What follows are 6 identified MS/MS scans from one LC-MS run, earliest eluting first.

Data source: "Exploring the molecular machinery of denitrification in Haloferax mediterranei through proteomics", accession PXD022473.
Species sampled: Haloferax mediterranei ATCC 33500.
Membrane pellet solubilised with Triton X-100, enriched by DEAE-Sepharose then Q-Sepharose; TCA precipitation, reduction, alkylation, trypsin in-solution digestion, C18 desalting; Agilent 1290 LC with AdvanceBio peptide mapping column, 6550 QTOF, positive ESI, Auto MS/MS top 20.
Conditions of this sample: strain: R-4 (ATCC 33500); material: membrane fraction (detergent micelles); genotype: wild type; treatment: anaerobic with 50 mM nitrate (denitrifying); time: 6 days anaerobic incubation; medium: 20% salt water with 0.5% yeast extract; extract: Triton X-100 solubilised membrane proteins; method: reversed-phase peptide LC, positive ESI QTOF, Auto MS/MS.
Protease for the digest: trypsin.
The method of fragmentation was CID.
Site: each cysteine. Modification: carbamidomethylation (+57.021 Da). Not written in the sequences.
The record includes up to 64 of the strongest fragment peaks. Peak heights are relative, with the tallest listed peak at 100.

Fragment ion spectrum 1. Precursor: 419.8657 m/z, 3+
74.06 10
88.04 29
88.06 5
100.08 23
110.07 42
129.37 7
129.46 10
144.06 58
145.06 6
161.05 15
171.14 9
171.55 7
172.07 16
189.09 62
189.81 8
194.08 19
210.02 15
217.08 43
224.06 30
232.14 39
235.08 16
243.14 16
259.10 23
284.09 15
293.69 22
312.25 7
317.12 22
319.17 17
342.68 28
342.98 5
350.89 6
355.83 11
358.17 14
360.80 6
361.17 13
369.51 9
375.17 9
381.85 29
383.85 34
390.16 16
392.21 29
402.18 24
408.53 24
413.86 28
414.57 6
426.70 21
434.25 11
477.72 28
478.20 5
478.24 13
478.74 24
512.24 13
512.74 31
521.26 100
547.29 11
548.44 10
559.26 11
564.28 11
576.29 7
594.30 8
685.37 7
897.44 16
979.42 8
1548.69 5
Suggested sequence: DTSGNVHVESGR (very high, 99%)
Backbone bonds with an ion: 7 of 11 | Taxon: Haloferax mediterranei | Precursor neutral mass: 1256.575 Da
Labelled peaks: 74.06 = immonium T | 88.04 = a1 | 110.07 = immonium H | 189.09 = a2 | 217.08 = b2 | 232.14 = y2 | 259.10 = int SGN | 319.17 = y3 | 342.68 = y6(2+) | 392.21 = y7(2+) | 413.86 = precursor-H2O(3+) | 512.24 = y10-H2O(2+) | 512.74 = y10-NH3(2+) | 521.26 = y10(2+) | 547.29 = y5 | 897.44 = y8

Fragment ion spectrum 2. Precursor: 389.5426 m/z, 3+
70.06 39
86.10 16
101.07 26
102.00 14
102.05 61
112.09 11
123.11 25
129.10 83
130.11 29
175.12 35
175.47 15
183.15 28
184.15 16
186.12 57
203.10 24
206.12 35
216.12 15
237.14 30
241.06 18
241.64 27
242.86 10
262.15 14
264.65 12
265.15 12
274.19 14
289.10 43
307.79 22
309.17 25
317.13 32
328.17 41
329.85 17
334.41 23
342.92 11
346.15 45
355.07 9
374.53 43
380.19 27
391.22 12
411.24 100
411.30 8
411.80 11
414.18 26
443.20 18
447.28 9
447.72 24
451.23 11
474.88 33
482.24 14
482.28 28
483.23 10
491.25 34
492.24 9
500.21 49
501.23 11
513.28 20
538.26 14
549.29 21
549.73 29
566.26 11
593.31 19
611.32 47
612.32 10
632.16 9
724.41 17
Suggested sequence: GKCPLEAHVR (very high, 99%)
Backbone bonds with an ion: 8 of 9 | Precursor neutral mass: 1165.606 Da
Labelled peaks: 70.06 = immonium P | 86.10 = immonium L/I | 102.05 = immonium E | 112.09 = immonium R-NH3 | 175.12 = y1 | 186.12 = b2 | 206.12 = y3(2+) | 241.64 = y4(2+) | 274.19 = y2 | 346.15 = b3 | 411.24 = y3 | 443.20 = b4 | 451.23 = int LEAH | 482.24 = y8-H2O(2+) | 482.28 = y4 | 491.25 = y8(2+) | 593.31 = y5-H2O | 611.32 = y5 | 724.41 = y6

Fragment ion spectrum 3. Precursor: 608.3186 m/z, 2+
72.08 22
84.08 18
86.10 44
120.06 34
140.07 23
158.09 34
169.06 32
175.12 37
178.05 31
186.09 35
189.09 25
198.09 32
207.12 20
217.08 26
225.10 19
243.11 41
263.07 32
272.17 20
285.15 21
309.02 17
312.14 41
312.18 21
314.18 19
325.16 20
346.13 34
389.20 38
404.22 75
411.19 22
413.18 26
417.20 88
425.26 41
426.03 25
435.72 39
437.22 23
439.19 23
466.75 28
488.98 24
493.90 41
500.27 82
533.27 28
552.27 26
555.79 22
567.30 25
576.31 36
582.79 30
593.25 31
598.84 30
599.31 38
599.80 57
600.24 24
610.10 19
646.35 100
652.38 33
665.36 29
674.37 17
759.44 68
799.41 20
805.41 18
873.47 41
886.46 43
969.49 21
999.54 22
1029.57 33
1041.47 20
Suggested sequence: DTLSM[Oxidation]LNIHR (high, 90%)
Backbone bonds with an ion: 6 of 9 | Taxon: Haloferax mediterranei | Precursor neutral mass: 1214.623 Da
Labelled peaks: 86.10 = immonium L/I | 158.09 = y1-NH3 | 175.12 = y1 | 189.09 = a2 | 217.08 = b2 | 312.18 = y2 | 389.20 = a4 | 417.20 = b4 | 425.26 = y3 | 500.27 = y8(2+) | 576.31 = precursor-CH4SO(2+) | 599.31 = precursor-H2O(2+) | 599.80 = precursor-NH3(2+) | 799.41 = y6 | 886.46 = y7 | 999.54 = y8
Probably mixed in: ANGVNLIEGTAR (2+), giving 186.09 = b2 | 243.11 = b3 | 404.22 = y4 | 646.35 = y6 | 759.44 = y7 | 873.47 = y8 | 969.49 = b10 | 1029.57 = y10

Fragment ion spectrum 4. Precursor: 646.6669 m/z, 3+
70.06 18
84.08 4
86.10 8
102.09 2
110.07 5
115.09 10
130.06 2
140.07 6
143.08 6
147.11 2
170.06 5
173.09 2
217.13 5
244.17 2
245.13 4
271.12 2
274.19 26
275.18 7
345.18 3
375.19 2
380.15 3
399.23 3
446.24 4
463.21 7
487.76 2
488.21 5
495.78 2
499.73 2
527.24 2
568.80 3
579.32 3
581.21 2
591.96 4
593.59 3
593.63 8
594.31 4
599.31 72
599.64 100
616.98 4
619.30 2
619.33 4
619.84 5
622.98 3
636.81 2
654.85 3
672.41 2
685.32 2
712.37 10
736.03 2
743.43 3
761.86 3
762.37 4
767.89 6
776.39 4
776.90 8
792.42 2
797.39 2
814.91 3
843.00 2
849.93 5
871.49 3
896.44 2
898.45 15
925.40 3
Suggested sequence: AAPFQDATGAHAGALLGDVR (very high, 99%)
Backbone bonds with an ion: 13 of 19 | Taxon: Haloferax mediterranei | Precursor neutral mass: 1936.979 Da
Labelled peaks: 70.06 = immonium P | 86.10 = immonium L/I | 110.07 = immonium H | 115.09 = a2 | 143.08 = b2 | 274.19 = y2 | 446.24 = y4 | 488.21 = int PFQD | 495.78 = y10-H2O(2+) | 568.80 = y12(2+) | 599.31 = y18(3+) | 599.64 = y18(3+) M+1 | 619.33 = y13(2+) | 619.84 = y13(2+) M+1 | 622.98 = y19(3+) | 654.85 = y14(2+) | 672.41 = y6 | 712.37 = y15(2+) | 743.43 = y7 | 767.89 = y16-NH3(2+) | 776.39 = y16(2+) | 849.93 = y17(2+) | 871.49 = y9 | 898.45 = y18(2+)

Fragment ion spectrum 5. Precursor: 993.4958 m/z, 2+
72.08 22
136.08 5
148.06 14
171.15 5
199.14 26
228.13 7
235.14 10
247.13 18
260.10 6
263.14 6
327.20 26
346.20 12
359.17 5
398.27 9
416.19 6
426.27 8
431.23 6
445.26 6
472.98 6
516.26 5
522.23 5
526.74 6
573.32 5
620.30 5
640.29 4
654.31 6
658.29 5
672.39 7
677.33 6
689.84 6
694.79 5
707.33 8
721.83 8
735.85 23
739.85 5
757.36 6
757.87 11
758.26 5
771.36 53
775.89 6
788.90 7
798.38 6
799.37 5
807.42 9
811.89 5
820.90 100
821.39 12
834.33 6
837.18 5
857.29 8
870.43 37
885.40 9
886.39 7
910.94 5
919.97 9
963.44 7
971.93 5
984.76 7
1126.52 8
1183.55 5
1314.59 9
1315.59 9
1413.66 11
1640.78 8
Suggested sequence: YVCVPHEQLGMVGAVVVE (very high, 99%)
Backbone bonds with an ion: 12 of 17 | Taxon: Haloferax mediterranei | Precursor neutral mass: 1984.977 Da
Labelled peaks: 72.08 = immonium V | 136.08 = immonium Y | 148.06 = y1 | 199.14 = int VV | 228.13 = int VGA | 235.14 = a2 | 247.13 = y2 | 263.14 = b2 | 327.20 = int VGAV | 346.20 = y3 | 359.17 = int VCV | 445.26 = y4 | 522.23 = b4 | 573.32 = y6 | 672.39 = y7 | 707.33 = b12(2+) | 735.85 = b13(2+) | 771.36 = b14(2+) | 811.89 = b15-H2O(2+) | 820.90 = b15(2+) | 870.43 = b16(2+) | 885.40 = b7 | 919.97 = b17(2+) | 1126.52 = b9 | 1183.55 = b10 | 1314.59 = b11 | 1315.59 = b11 M+1 | 1413.66 = b12 | 1640.78 = b15

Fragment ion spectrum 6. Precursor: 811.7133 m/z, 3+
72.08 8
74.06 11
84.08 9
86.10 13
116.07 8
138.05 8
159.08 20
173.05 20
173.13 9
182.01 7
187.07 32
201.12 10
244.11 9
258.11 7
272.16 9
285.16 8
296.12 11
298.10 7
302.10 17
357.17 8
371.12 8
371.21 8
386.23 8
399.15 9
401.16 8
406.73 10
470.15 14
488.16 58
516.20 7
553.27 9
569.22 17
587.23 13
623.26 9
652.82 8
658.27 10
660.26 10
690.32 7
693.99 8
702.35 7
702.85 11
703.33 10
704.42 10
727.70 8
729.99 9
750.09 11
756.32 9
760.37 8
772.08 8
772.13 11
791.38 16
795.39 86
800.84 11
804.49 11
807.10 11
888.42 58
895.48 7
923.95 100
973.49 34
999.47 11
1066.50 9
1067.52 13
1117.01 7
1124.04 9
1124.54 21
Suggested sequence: ADDGEVAWADVRDELTSGQWGR (high, 90%)
Backbone bonds with an ion: 10 of 21 | Taxon: Haloferax mediterranei | Precursor neutral mass: 2432.118 Da
Labelled peaks: 72.08 = immonium V | 74.06 = immonium T | 86.10 = immonium L/I | 159.08 = a2 | 173.05 = int DG | 187.07 = b2 | 244.11 = int WG | 302.10 = b3 | 357.17 = int GEVA | 401.16 = int DGEV | 470.15 = b5-H2O | 488.16 = b5 | 569.22 = b6-H2O | 587.23 = b6 | 652.82 = y11(2+) | 658.27 = b7 | 690.32 = y6 | 702.35 = y12(2+) | 702.85 = y12(2+) M+1 | 756.32 = b14-H2O(2+) | 791.38 = y7 | 795.39 = y14(2+) | 888.42 = y15(2+) | 923.95 = y16(2+) | 973.49 = y17(2+) | 1066.50 = y19(2+)